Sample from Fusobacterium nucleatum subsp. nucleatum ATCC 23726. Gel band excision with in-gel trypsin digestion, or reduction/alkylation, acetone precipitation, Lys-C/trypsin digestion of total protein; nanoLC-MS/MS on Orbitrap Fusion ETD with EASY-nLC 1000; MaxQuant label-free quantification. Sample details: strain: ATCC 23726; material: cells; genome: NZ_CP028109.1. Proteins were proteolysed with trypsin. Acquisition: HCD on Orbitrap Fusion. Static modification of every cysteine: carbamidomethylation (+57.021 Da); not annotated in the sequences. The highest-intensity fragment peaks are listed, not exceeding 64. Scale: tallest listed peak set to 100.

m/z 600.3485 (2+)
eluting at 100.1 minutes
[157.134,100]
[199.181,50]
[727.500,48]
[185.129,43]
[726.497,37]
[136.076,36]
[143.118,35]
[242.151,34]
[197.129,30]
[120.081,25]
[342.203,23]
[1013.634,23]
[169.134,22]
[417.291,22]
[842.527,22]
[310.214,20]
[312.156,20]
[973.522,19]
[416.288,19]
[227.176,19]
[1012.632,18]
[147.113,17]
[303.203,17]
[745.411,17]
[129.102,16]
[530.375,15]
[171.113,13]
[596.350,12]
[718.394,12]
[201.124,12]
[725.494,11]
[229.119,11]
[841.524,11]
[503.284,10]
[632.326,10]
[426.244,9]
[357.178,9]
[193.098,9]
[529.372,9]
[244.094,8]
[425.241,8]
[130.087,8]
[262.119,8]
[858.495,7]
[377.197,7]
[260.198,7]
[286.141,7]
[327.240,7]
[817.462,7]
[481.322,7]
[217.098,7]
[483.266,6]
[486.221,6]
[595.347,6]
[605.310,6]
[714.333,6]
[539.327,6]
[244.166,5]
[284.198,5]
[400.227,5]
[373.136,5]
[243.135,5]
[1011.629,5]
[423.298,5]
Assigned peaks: [(129.102, "y1-18"), (130.087, "y1-17"), (147.113, "y1"), (199.181, "a2"), (227.176, "b2"), (260.198, "y2"), (342.203, "b3"), (503.284, "y4"), (632.326, "y5"), (745.411, "y6"), (858.495, "y7"), (973.522, "y8")]
Top hit: LLDILENELK, 0.99
Calculated monoisotopic mass: 1198.6809 Da
Error: +1.3 ppm
Explained intensity: 20%
Organism: Fusobacterium nucleatum